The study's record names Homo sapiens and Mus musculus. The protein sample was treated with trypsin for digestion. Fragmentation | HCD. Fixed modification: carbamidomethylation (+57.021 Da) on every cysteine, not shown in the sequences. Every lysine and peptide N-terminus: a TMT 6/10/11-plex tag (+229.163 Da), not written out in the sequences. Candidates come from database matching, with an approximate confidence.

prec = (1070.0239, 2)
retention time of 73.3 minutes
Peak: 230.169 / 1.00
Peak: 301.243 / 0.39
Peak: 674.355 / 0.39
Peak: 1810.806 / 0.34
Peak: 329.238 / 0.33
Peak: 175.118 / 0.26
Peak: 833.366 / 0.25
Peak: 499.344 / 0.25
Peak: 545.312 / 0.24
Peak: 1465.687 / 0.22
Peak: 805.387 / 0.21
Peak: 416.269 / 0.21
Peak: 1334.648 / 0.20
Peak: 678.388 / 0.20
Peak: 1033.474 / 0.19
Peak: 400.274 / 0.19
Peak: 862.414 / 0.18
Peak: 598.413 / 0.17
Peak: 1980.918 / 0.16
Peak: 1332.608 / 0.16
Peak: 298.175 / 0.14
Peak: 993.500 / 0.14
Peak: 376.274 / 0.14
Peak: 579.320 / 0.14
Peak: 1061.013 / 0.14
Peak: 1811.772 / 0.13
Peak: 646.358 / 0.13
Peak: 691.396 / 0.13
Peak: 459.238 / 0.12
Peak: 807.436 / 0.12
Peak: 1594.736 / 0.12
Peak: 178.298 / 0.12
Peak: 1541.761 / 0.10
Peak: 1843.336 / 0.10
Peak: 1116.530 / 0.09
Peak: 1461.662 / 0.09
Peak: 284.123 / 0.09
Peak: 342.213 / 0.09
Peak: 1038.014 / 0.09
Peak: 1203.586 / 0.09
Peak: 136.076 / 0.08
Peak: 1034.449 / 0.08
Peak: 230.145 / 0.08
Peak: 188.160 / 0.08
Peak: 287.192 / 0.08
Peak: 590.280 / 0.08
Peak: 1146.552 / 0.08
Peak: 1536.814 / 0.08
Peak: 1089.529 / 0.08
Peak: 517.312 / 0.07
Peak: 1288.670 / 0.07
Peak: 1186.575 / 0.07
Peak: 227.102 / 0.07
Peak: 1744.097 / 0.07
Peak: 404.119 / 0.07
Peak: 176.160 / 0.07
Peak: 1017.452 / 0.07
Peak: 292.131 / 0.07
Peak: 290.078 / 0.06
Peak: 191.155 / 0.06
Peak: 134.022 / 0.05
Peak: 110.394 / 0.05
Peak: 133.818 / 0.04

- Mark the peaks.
  175.118: y1 +R | 579.320: y5 | 678.388: y6 +V | 807.436: y7 +E | 993.500: y9 +GE | 1334.648: y13 | 1465.687: y14 +M | 1594.736: y15 +E | 1810.806: y17 +SE | 329.238: b1 +V | 416.269: b2 +S | 545.312: b3 +E | 674.355: b4 +E | 805.387: b5 +M | 862.414: b6 +G | 1033.474: b8 +GN | 1146.552: b9 +L | 1203.586: b10 +G | 1332.608: b11 +E | 1461.662: b12 +E | 342.213: y3-NH3 | 1089.529: y10-NH3 | 1186.575: b10-NH3 | 301.243: a1 | 517.312: a3 | 646.358: a4 | 1061.013: prec-H2O(2+) | 136.076: immonium Y | 230.169: cleaved tag

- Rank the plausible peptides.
  VSEEMGGNLGEEVGYAIR (90%)